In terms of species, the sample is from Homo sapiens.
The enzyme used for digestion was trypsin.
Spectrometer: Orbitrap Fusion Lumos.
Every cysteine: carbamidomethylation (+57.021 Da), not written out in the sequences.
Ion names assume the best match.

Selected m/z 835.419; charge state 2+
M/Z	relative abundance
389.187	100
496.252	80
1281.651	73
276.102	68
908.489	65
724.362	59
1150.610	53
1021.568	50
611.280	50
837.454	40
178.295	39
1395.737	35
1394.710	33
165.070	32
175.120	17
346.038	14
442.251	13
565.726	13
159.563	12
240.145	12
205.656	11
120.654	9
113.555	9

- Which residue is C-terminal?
  The residue is arginine (R).

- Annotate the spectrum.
  175.120 (y1) | 276.102 (b2) | 389.187 (b3) | 496.252 (y4) | 611.280 (y5) | 724.362 (y6) | 837.454 (y7) | 908.489 (y8) | 1021.568 (y9) | 1150.610 (y10) | 1281.651 (y11)

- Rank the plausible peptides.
  - M[Oxidation]QLMELAILN[Deamidated]GTYR | confident

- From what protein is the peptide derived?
  KH domain-containing RNA-binding protein QKI (QKI, Q96PU8), residues 192 to 205.

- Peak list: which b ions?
  b2 and b3.

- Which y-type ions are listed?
  y1, y4, y5, y6, y7, y8, y9, y10 and y11.

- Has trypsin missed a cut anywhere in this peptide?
  Missed sites: 0.